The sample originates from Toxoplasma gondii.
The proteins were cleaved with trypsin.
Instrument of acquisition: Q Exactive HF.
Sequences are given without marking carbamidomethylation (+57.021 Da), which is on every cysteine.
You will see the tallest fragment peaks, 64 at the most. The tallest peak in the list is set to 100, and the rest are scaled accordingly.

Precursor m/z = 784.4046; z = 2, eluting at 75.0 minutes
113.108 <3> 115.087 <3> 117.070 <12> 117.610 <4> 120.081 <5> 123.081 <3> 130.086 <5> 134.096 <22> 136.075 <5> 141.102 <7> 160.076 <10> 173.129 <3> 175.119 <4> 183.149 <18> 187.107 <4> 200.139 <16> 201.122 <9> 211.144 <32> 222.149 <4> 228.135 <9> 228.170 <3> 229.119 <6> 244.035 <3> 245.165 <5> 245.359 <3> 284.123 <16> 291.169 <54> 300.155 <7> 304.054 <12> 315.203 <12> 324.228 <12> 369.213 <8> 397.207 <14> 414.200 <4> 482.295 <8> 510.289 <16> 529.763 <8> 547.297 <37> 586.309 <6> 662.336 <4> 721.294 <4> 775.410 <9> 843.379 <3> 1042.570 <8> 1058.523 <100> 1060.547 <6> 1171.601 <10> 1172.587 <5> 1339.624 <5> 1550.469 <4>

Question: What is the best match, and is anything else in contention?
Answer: GEPLLPADLDGPAFR (confidence 0.90)

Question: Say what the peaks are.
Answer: 120.081: imm(F), 175.119: y1, 183.149: internal-PL-CO, 201.122: internal-DL-CO, 211.144: internal-PL, 229.119: internal-DL, 284.123: b3, 300.155: internal-ADL, 324.228: internal-PLL, 369.213: a4, 397.207: b4, 482.295: a5, 510.289: b5, 529.763: y10 2+, 547.297: y5, 586.309: y11 2+, 662.336: y6, 775.410: y7, 1058.523: y10, 1060.547: b11-H2O, 1171.601: y11

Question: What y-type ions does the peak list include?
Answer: y1, y5, y6, y7, y10 and y11.

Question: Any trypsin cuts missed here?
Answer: It has none.

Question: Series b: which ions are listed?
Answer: b3, b4 and b5.

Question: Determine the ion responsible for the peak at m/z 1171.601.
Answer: The identity of the m/z 1171.601 peak is y11: the last 11 residues (LPADLDGPAFR), charge 1+.